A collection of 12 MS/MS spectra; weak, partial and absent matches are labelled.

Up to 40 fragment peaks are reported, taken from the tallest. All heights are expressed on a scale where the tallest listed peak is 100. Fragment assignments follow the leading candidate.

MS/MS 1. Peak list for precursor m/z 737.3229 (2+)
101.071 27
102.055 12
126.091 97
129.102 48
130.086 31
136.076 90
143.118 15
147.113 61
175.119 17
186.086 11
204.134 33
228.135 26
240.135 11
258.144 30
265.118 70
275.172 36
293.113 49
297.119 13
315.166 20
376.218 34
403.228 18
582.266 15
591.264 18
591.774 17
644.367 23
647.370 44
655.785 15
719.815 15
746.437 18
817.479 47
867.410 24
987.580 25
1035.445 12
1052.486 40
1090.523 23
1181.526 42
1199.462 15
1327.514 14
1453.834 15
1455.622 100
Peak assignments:
ion	m/z
y1	147.113
y2	275.172
y4	403.228
y8	867.410
y10	1052.486
y11	1181.526
y11++	591.264
y12++	655.785
b2	293.113
b11	1199.462
b12	1327.514
y1-H2O	129.102
y1-NH3	130.086
y2-NH3	258.144
y10-NH3	1035.445
y11-H2O++	582.266
a2	265.118
internal-GQ	186.086
imm. Q	101.071
imm. E	102.055
imm. Y	136.076
Best hit: YEEGQAELEGAQK + a sodium ion in place of a proton (+21.982 Da) (site open) - high, 90%

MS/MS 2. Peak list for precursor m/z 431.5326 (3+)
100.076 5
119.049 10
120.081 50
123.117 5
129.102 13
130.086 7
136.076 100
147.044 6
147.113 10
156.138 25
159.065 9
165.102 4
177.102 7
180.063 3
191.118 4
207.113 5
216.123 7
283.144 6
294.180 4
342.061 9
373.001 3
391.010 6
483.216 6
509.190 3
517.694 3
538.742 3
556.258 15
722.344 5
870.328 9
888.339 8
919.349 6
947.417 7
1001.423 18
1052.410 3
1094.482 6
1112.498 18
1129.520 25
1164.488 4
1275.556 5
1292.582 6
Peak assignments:
ion	m/z
y1	147.113
y9	1129.520
b7	919.349
y1-H2O	129.102
y1-NH3	130.086
y6-NH3	722.344
y8-NH3++	483.216
y9-NH3	1112.498
y9-H2O++	556.258
a2	283.144
p	1292.582
imm. F	120.081
imm. Y	136.076
Best hit: YFQDLVDNLK + a calcium ion in place of two protons (+37.947 Da) (site open) - very low, 25%

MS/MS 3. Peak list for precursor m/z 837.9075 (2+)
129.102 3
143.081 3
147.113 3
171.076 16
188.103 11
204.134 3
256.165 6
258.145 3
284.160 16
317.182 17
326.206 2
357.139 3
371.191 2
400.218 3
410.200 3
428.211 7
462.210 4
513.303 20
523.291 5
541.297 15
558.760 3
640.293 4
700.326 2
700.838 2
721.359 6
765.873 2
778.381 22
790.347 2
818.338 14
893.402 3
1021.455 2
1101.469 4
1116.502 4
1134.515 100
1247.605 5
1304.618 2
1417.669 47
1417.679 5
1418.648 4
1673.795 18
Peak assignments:
ion	m/z
y1	147.113
y2	204.134
y3	317.182
y7	721.359
y8	778.381
y9	893.402
y11	1021.455
y12	1134.515
y13	1247.605
y14	1304.618
y15	1417.669
y16++	765.873
b3	258.145
b4	371.191
b5	428.211
b6	541.297
y1-H2O	129.102
y12-H2O	1116.502
y12-H2O++	558.760
y15-H2O++	700.326
b5-H2O	410.200
b6-H2O	523.291
a5	400.218
a6	513.303
internal-P(ox)G-CO	143.081
internal-P(ox)G	171.076
internal-GLP(ox)	284.160
internal-P(ox)GAD	357.139
Best hit: SGLP(ox)GLP(ox)GADGPP(ox)GHP(ox)GK - moderate, 70%

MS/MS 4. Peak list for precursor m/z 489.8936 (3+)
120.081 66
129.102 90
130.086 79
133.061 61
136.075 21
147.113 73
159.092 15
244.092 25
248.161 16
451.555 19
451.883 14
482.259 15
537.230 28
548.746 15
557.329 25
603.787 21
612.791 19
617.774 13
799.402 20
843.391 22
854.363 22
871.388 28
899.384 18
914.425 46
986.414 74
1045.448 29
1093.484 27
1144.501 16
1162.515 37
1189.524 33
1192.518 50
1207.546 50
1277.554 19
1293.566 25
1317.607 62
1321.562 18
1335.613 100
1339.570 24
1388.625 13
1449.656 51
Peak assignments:
ion	m/z
y1	147.113
y2	248.161
y4	482.259
y10++	612.791
y11+++	451.555
b2	244.092
b8	986.414
b11	1321.562
y1-H2O	129.102
y1-NH3	130.086
y9-H2O	1093.484
y10-NH3	1207.546
y10-H2O++	603.787
y11-NH3	1335.613
a11	1293.566
imm. F	120.081
imm. Y	136.075
Best hit: DQLISLYDSFTK with a calcium ion in place of two protons (+37.947 Da); the site is not settled - very low, 35%

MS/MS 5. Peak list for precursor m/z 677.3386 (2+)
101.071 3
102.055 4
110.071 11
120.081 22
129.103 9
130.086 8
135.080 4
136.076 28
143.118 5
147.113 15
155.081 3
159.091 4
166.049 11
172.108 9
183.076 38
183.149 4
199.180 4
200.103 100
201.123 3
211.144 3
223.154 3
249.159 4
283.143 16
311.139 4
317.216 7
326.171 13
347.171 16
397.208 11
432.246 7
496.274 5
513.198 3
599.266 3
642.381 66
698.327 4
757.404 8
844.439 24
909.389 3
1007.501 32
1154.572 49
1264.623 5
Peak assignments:
ion	m/z
y1	147.113
y3	317.216
y4	432.246
y6	642.381
y7	757.404
y8	844.439
y9	1007.501
y10	1154.572
b2	200.103
b3	347.171
y1-H2O	129.103
y1-NH3	130.086
y11-H2O	1264.623
b2-NH3	183.076
a2	172.108
internal-PL-CO	183.149
internal-PL	211.144
internal-FY-CO	283.143
internal-FY	311.139
internal-DPL	326.171
internal-PLDA	397.208
internal-PLDAV	496.274
internal-FYSD	513.198
imm. Q	101.071
imm. F	120.081
imm. Y	136.076
Best hit: AQFYSDPLDAVK - very high, 99%
Mods: none; Bond coverage: 8 of 11; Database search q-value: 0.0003

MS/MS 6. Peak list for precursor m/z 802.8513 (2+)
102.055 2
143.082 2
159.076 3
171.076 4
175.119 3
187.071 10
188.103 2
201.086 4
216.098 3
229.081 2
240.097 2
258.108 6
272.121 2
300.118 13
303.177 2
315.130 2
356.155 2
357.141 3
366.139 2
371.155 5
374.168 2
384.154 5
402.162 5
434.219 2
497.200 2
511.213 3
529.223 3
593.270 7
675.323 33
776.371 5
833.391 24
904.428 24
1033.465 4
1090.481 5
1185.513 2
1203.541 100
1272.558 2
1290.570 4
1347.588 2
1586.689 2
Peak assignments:
ion	m/z
y1	175.119
y3	303.177
y4	434.219
y7	675.323
y8	776.371
y9	833.391
y10	904.428
y11	1033.465
y12	1090.481
y13	1203.541
y14	1290.570
y15	1347.588
b2	187.071
b3	258.108
b4	315.130
b5	402.162
y13-H2O++	593.270
y14-H2O	1272.558
b3-H2O	240.097
b5-H2O	384.154
b6-H2O	497.200
a2	159.076
a5	374.168
internal-P(ox)G-CO	143.082
internal-P(ox)G	171.076
internal-EA	201.086
internal-AGS	216.098
internal-GTP(ox)	272.121
internal-P(ox)GE	300.118
internal-P(ox)GEA	371.155
internal-P(ox)GEAGT	529.223
imm. E	102.055
Best hit: GEAGSP(ox)GEAGTP(ox)GAMGAR - moderate, 75%

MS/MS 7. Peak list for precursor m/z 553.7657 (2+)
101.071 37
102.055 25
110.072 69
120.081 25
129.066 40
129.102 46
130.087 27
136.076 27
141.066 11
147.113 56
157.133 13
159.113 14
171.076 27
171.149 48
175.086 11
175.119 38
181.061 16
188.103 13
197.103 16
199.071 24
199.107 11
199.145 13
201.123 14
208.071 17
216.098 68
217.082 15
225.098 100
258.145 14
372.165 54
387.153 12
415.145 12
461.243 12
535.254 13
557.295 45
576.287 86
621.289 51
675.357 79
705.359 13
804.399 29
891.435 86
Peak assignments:
ion	m/z
y1	175.119
y4	576.287
y5	675.357
y6	804.399
y7	891.435
b2	216.098
b2-NH3	199.071
b4-NH3	415.145
a2	188.103
imm. Q	101.071
imm. E	102.055
Best hit: TNSEVAQW(ox)R - moderate, 70%

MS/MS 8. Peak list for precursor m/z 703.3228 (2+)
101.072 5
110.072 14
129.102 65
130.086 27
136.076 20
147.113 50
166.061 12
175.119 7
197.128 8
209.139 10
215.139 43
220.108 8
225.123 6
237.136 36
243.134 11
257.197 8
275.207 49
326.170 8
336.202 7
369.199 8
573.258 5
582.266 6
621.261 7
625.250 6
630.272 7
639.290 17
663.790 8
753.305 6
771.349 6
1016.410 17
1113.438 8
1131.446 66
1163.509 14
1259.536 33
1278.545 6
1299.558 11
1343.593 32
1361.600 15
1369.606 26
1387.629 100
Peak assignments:
ion	m/z
y1	147.113
y2	275.207
y6	771.349
y9	1163.509
y9++	582.266
b2	243.134
b8	1016.410
b9	1131.446
b10	1259.536
b10++	630.272
y1-H2O	129.102
y1-NH3	130.086
y2-H2O	257.197
y9-H2O++	573.258
b2-H2O	225.123
b3-H2O	326.170
b9-H2O	1113.438
b10-H2O++	621.261
a2	215.139
imm. Q	101.072
imm. Y	136.076
Best hit: ELTYQTEEDKK plus a sodium ion in place of a proton (+21.982 Da), site not determined - high, 90%

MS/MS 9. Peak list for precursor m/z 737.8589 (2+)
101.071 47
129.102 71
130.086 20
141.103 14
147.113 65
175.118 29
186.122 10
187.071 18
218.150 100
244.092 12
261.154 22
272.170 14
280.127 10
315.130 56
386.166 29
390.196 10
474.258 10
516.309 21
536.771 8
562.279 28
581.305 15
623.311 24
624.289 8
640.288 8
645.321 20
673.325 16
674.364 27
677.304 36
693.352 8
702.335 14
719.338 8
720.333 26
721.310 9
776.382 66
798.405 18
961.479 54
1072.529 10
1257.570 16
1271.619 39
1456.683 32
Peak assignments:
ion	m/z
y1	147.113
y2	218.150
y4	390.196
y6	562.279
y7	677.304
y8	776.382
y9	961.479
y13++	702.335
b2	187.071
b3	315.130
b4	386.166
b7	798.405
b12	1257.570
y1-H2O	129.102
y1-NH3	130.086
y10-NH3	1072.529
y10-NH3++	536.771
y12-NH3	1271.619
internal-DQ	244.092
imm. Q	101.071
Best hit: ADQAQK(cam)VDATGDAK - high, 90%
Mods: carbamidomethylation on K6; Bond coverage: 11 of 13; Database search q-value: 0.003

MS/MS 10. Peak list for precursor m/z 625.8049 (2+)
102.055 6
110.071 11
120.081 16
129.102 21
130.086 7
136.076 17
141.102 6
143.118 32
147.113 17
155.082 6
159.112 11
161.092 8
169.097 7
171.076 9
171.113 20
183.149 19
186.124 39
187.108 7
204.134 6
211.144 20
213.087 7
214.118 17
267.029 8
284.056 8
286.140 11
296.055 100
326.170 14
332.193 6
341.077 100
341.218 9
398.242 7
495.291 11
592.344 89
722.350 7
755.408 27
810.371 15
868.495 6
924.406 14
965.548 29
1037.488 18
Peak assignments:
ion	m/z
y1	147.113
y3	332.193
y6	722.350
y8	924.406
y9	1037.488
b2	214.118
y1-H2O	129.102
y1-NH3	130.086
a2	186.124
Best hit: NVLSDLNM(diox)GQK - moderate, 70%

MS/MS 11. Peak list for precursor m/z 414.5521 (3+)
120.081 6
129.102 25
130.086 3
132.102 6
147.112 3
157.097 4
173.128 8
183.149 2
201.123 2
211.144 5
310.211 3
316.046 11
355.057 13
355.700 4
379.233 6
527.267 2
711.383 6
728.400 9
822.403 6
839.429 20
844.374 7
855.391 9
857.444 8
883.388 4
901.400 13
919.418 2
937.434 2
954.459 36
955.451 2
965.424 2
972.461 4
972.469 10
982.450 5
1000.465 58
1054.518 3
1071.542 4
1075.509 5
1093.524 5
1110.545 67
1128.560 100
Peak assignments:
ion	m/z
y1	147.112
y7	857.444
y8	972.469
y9	1071.542
y10	1128.560
b8	883.388
y1-H2O	129.102
y1-NH3	130.086
y7-H2O	839.429
y8-H2O	954.459
y8-NH3	955.451
y9-NH3	1054.518
y9-H2O++	527.267
y10-H2O	1110.545
a8	855.391
internal-GV	157.097
imm. F	120.081
Best hit: IGVDEFALLVK with a calcium ion in place of two protons (+37.947 Da); the site is not settled - high, 90%

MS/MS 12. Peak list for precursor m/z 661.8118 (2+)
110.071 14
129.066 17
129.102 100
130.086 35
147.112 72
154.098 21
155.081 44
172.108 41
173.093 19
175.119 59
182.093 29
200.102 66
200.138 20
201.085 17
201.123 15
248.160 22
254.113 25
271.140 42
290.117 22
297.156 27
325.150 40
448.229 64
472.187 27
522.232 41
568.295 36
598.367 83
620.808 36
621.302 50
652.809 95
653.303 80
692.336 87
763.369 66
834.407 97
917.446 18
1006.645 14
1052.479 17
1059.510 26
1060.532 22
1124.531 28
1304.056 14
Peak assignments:
ion	m/z
y1	147.112
y2	248.160
y4	522.232
y6	692.336
y7	763.369
y8	834.407
y10	1052.479
b2	200.102
b3	271.140
y1-H2O	129.102
y1-NH3	130.086
y9-CH4SO	917.446
b2-H2O	182.093
b3-NH3	254.113
b4-NH3	325.150
b5-NH3	472.187
a2	172.108
p-H2O++	652.809
p-NH3++	653.303
internal-AG	129.066
internal-AAM(ox)	290.117
Best hit: QAAAM(ox)AAGLC(cam)NTK - very high, 99%
Mods: oxidation on M5 and carbamidomethylation on C10; Bond coverage: 8 of 12; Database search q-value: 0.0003

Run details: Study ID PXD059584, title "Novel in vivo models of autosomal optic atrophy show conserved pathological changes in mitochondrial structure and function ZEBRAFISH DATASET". Organism of origin: Danio rerio. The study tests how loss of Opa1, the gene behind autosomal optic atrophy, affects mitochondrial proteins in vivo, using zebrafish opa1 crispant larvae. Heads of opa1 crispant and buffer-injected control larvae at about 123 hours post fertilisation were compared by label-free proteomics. The digesting enzyme was trypsin. Source instrument: Q Exactive. Note that fragments of known charge are reported as if singly charged.